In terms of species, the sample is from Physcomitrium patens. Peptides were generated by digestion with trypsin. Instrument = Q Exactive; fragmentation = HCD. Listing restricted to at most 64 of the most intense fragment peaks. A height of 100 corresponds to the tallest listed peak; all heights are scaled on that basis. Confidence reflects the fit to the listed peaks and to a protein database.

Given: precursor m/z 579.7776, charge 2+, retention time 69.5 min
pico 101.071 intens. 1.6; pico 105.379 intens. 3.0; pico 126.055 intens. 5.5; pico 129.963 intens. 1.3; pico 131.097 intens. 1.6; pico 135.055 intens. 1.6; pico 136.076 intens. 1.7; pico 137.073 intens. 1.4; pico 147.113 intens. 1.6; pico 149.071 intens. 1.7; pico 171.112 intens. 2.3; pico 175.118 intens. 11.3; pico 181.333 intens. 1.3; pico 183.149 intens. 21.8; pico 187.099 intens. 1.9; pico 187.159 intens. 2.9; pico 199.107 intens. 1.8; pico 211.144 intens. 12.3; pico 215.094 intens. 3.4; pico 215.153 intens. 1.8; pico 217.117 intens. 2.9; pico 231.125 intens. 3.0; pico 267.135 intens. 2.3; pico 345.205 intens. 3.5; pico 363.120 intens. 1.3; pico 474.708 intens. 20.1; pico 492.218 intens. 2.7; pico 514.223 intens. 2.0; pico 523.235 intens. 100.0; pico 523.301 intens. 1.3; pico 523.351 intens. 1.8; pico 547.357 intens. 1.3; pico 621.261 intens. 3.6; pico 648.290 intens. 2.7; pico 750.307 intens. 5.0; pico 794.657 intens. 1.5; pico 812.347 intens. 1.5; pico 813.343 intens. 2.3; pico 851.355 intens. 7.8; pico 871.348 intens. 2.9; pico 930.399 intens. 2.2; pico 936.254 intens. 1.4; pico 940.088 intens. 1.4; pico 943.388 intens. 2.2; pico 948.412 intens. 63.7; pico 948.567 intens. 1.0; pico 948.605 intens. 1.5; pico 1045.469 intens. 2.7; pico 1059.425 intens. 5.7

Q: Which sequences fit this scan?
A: IPPTEEMADR
Assignment confidence: very strong

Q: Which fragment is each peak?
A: 171.11 is int. PT-CO, 175.12 is y1, 183.15 is a2, 199.11 is int. PT, 211.14 is b2, 474.71 is y8 2+, 492.22 is y4, 514.22 is y9-H2O 2+, 523.24 is y9 2+, 621.26 is y5, 750.31 is y6, 851.36 is y7, 930.40 is y8-H2O, 948.41 is y8, 1045.47 is y9

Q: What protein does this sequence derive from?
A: 5-methyltetrahydropteroyltriglutamate--homocysteine S-methyltransferase (LOC112274142, A9RT52), residues 704 to 713 (shared; other genes: 2).